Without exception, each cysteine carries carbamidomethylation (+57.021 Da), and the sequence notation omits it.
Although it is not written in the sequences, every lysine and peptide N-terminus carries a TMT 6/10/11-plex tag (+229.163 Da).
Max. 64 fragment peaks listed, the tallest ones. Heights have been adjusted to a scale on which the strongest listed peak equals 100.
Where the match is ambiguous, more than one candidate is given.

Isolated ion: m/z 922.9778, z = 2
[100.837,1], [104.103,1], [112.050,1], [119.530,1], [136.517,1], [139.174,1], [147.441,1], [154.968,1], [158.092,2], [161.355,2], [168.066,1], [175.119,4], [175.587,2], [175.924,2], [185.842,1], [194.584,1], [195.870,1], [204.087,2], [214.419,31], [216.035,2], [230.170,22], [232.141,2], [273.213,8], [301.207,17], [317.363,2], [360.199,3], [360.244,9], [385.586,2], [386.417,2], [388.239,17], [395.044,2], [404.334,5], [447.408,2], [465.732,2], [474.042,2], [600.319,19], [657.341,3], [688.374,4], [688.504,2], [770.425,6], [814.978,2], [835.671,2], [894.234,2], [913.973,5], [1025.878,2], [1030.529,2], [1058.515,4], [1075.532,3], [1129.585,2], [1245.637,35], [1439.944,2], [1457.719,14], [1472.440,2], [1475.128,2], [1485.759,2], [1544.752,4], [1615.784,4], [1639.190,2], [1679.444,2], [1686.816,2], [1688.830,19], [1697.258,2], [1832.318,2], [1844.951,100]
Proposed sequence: ASPDGLCQVSLQQGR, firm
Modifications: only the fixed ones
Cleavages seen: 10 of 14
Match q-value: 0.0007
Protein: Laminin subunit alpha-5 (LAMA5, O15230)
Species: Homo sapiens
Residues the ladder does not order: P3-D4, C7-Q8, S10-Q12
Assigned peaks: y1-NH3 at 158.092; y1 at 175.119; intact tag at 230.170; y2 at 232.141; a1 at 273.213; b1 at 301.207; y3 at 360.199; a2 at 360.244; b2 at 388.239; b4 at 600.319; b5 at 657.341; y6 at 688.374; b6 at 770.425; precursor-H2O^2 at 913.973; b8 at 1058.515; y9 at 1075.532; y11 at 1245.637; y13 at 1457.719; b12 at 1485.759; y14 at 1544.752; precursor at 1844.951

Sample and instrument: Source species: Homo sapiens. Digest: trypsin. Which instrument? Q Exactive HF-X. Fragment m/z values are singly charged equivalents where a charge could be assigned, and as recorded otherwise.